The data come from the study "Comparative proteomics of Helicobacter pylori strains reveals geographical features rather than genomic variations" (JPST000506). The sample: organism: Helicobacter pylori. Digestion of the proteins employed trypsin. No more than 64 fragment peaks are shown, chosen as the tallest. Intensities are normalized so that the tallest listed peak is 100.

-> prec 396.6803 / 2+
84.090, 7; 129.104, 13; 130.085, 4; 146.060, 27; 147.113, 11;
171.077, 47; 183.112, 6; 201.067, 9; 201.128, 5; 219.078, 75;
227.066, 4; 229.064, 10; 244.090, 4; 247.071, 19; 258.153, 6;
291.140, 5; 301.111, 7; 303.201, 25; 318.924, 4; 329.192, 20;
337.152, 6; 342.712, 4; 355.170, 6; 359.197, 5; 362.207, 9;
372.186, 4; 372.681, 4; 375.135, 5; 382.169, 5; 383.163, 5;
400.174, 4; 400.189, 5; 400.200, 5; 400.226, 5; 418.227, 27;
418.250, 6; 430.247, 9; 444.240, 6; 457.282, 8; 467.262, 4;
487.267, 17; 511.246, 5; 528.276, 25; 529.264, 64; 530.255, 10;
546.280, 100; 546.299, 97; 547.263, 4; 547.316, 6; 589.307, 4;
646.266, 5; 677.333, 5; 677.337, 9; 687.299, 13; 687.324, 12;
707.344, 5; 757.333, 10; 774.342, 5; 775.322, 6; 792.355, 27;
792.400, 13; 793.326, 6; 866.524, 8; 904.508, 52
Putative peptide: DMQDGVK, 0.99
Modifications: none
Molecular formula: C31H53N9O13S
Calculated mass: 791.3484 Da
Precursor error: -2.9 ppm
Bonds covered: 5 of 6
Species: Helicobacter pylori
Residues whose order the peaks leave open: G5-V6
Ion assignments: y1-H2O+ (129.104); y1-NH3+ (130.085); y1+ (147.113); a2+ (219.078); b2-H2O+ (229.064); int QD (244.090); b2+ (247.071); int QDG (301.111); y3+ (303.201); b3+ (375.135); y4-H2O+ (400.226); y4+ (418.227); y5-H2O+ (528.276); y5-NH3+ (529.264); y5+ (546.280); b6+ (646.266); y6+ (677.333); parent+ (792.355)